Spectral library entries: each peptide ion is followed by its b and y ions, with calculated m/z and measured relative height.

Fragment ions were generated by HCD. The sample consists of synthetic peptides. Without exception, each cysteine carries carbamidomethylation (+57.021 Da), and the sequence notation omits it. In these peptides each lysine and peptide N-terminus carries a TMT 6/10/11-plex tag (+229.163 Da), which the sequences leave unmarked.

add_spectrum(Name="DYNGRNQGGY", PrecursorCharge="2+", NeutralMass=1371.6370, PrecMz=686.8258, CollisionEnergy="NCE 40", mz=[182.081, 239.103, 296.124, 345.197, 418.217, 424.183, 475.238, 508.260, 538.226, 539.267, 567.778, 596.289, 622.303, 679.325, 694.327, 751.348, 835.426, 865.391, 949.469, 1028.454], intensity=[470, 270, 60, 999, 380, 40, 180, 280, 40, 90, 70, 110, 300, 270, 40, 90, 40, 220, 40, 500], assignment=["y1", "y2", "y3", "b1", "b5(2+)", "y4", "b6(2+)", "b2", "y5", "b7(2+)", "b8(2+)", "b9(2+)", "b3", "b4", "y6", "y7", "b5", "y8", "b6", "y9"])

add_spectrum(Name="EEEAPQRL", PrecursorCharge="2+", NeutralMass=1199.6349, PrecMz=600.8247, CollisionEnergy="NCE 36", mz=[132.102, 288.203, 359.213, 488.255, 513.314, 535.277, 584.352, 617.298, 688.335, 713.394, 785.388, 842.437, 913.446], intensity=[10, 20, 150, 200, 100, 220, 360, 669, 999, 160, 30, 210, 220], assignment=["y1", "y2", "b1", "b2", "y4", "b7(2+)", "y5", "b3", "b4", "y6", "b5", "y7", "b6"])

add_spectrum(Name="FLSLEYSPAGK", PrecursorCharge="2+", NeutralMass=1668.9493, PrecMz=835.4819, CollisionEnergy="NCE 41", mz=[376.276, 377.239, 433.297, 490.323, 504.334, 577.355, 601.387, 688.419, 690.439, 819.481, 851.482, 980.525, 982.545, 1069.577, 1093.609, 1180.641, 1237.667, 1293.725, 1294.688], intensity=[280, 899, 450, 549, 120, 719, 999, 430, 290, 729, 220, 140, 240, 170, 80, 100, 30, 50, 30], assignment=["y1", "b1", "y2", "b2", "y3", "b3", "y4", "y5", "b4", "b5", "y6", "y7", "b6", "b7", "y8", "y9", "b9", "y10", "b10"])

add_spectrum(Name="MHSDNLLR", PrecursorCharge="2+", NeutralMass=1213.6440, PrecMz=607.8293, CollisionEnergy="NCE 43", mz=[175.119, 288.203, 350.668, 361.211, 401.287, 407.689, 427.728, 464.231, 498.270, 515.330, 585.302, 630.357, 700.329, 717.389, 814.372, 854.448, 927.456], intensity=[999, 120, 460, 460, 80, 619, 30, 50, 300, 819, 90, 50, 320, 160, 350, 160, 50], assignment=["y1", "y2", "b4(2+)", "b1", "y3", "b5(2+)", "y7(2+)", "b6(2+)", "b2", "y4", "b3", "y5", "b4", "y6", "b5", "y7", "b6"])